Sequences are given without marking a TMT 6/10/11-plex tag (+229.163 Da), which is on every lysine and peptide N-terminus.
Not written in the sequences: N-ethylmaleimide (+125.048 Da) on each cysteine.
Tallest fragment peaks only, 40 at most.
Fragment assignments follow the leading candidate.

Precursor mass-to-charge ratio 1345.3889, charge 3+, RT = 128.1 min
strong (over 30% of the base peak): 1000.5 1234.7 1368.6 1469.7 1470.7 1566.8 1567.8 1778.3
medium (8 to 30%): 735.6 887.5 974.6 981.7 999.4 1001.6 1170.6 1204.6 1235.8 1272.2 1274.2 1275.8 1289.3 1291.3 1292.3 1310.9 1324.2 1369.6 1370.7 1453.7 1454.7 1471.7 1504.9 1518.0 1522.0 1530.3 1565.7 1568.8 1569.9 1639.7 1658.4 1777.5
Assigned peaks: y9 (974.6) | y11 (1170.6) | y13 (1368.6) | y14 (1469.7) | y14^2+ (735.6) | y15 (1568.8) | y16 (1639.7) | y24^2+ (1234.7) | y25^2+ (1291.3) | y30^2+ (1518.0) | b7 (887.5) | b8 (1000.5) | b13 (1453.7) | b14 (1566.8) | b24-H2O^2+ (1274.2) | b29-H2O^2+ (1522.0) | y31-NH3^2+ or y31-H2O^2+ (1565.7) | b8 13C (1001.6) | y13 13C (1369.6) | b13 13C (1454.7) | y14 13C (1470.7) | b14 13C (1567.8) | y15 13C (1569.9)
Proposed peptide: AMQAAGQIPATALLPTM(+15.99)TPDGLAVTPTPVPVVGSQMTR
Chance of being right: 90%
Modifications: oxidation on M17
Intensity explained: 69%
Bond coverage: 10 of 37
Source protein: Splicing factor U2AF 65 kDa subunit (U2af2, P26369)
Species: Mus musculus
Precursor neutral mass: 4033.145 Da
Residues whose order the peaks leave open: A1-Q7, P9-L13, P15-L22, P26-T27, P28-V29, P30-R38

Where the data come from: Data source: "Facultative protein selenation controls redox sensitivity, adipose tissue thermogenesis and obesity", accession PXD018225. Organism(s): Mus musculus. Digestion: trypsin. These are CID spectra acquired on LTQ Orbitrap Velos. The fragment scans are low resolution (about ±0.5 m/z).